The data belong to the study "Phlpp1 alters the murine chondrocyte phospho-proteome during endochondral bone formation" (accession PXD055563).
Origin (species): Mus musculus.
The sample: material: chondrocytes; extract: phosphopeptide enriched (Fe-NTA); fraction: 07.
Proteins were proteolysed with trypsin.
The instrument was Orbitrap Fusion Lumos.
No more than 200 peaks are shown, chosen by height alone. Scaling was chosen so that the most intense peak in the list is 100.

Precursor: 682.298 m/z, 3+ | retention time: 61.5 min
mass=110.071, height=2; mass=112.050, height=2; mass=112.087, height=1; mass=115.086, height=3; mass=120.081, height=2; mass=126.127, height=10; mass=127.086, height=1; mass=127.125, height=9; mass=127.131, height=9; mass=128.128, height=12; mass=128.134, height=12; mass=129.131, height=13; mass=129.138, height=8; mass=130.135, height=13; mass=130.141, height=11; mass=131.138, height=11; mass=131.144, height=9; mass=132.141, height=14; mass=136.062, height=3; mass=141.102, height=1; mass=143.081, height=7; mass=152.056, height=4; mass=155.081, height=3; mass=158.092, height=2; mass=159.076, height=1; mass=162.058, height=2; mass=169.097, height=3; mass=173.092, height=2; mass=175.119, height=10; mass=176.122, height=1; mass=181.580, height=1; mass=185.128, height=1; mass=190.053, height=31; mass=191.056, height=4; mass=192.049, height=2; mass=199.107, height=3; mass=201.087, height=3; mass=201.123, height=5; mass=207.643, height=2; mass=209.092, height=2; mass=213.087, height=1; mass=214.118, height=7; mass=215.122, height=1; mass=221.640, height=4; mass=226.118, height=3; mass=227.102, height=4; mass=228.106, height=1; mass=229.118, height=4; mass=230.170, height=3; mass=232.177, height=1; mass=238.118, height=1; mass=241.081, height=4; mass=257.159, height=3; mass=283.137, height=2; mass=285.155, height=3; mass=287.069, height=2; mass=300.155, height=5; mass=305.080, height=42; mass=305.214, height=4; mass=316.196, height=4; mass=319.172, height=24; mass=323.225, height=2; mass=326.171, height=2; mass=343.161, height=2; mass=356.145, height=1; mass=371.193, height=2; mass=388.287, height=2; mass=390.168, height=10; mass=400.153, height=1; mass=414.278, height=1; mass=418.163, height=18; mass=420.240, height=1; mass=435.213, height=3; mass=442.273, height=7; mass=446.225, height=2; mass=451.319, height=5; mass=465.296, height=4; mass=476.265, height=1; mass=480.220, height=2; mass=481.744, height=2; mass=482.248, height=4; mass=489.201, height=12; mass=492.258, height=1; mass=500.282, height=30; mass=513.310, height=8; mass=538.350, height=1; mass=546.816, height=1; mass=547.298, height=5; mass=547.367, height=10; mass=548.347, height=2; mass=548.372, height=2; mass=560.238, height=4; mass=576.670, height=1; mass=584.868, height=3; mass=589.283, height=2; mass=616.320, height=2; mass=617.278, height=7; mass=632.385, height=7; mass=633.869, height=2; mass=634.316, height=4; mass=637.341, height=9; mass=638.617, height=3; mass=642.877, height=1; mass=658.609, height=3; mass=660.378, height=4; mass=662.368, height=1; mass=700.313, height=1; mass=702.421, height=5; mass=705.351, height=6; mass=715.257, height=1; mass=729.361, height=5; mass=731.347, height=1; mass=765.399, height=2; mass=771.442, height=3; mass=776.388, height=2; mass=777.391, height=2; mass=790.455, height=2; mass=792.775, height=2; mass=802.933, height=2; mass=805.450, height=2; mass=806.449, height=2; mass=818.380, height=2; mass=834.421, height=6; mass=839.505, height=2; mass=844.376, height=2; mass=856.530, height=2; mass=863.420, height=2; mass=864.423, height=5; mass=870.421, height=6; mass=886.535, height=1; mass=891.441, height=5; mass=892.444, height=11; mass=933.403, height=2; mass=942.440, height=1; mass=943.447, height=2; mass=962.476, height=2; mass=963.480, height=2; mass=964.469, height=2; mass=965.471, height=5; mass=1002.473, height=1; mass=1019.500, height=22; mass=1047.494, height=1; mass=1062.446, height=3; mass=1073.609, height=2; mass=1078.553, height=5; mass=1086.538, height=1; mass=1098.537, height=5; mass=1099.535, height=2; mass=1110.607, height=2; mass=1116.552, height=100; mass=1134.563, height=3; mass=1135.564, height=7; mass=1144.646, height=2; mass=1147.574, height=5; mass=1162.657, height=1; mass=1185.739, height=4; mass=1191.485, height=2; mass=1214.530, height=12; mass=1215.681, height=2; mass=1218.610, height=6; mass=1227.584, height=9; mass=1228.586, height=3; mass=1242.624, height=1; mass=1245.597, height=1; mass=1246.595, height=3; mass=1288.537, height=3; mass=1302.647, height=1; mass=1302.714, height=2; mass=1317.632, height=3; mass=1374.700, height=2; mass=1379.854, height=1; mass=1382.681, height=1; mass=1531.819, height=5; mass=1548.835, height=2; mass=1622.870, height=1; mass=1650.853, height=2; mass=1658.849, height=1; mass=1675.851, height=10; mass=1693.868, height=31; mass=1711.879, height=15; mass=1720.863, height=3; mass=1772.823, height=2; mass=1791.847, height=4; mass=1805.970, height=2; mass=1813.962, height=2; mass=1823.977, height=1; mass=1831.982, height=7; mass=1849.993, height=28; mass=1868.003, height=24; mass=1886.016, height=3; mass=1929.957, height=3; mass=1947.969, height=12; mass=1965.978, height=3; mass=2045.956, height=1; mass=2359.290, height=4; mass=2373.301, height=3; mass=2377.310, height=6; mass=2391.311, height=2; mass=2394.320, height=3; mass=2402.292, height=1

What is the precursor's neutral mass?
Computed: 2043.872 Da. Method: (m/z − 1.00728) × 3.

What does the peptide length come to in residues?
19 residues in total.

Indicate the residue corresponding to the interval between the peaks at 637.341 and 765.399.
It works out to 128.058, which fits glutamine (Q) (residue mass 128.059).

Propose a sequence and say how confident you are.
1. (ac)-M(ox)DLAAAAEPGAGS(ph)QHPEVR (0.99)

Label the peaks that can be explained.
y1+	175.119
y4+	500.282
y5+	637.341
y5++	319.172
y6+	765.399
y11+	1214.530
b1+	190.053
b2+	305.080
b3+	418.163
b4+	489.201
b5+	560.238
y1-NH3+	158.092
y2-NH3+	257.159
y7-H3PO4+	834.421
y8-H3PO4+	891.441
y8-H3PO4++	446.225
y9-H3PO4+	962.476
y9-H3PO4++	481.744
y10-H3PO4+	1019.500
y11-H3PO4+	1116.552
y12-H3PO4+	1245.597
b2-CH4SO+	241.081
b2-H2O+	287.069
b3-H2O+	400.153
a1+	162.058
a3+	390.168
AA-CO internal	115.086
PG-CO internal	127.086
AA internal	143.081
PG internal	155.081
AE-CO internal	173.092
LA internal	185.128
EP-CO internal	199.107
AE internal	201.087
DL-CO internal	201.123
EP-H2O internal	209.092
AAA internal	214.118
PGA internal	226.118
EP internal	227.102
DL internal	229.118
AAAA internal	285.155
DLA internal	300.155
PEV internal	326.171
AAAE internal	343.161
DLAA internal	371.193
imm. H	110.071
imm. R-NH3	112.087
tag reporter	126.127
tag reporter	127.125
tag reporter	127.131
tag reporter	128.128
tag reporter	128.134
tag reporter	129.131
tag reporter	129.138
tag reporter	130.135
tag reporter	130.141
tag reporter	131.138
tag reporter	131.144
tag reporter	132.141
y1+ M+1	176.122
b1+ M+1	191.056
AAA internal M+1	215.122
EP internal M+1	228.106

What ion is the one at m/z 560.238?
The peak at m/z 560.238 belongs to b5+, i.e. the first 5 residues (MDLAA), charge 1+.

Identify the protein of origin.
DNA replication licensing factor MCM6 (Mcm6, P97311), residues 1 to 19.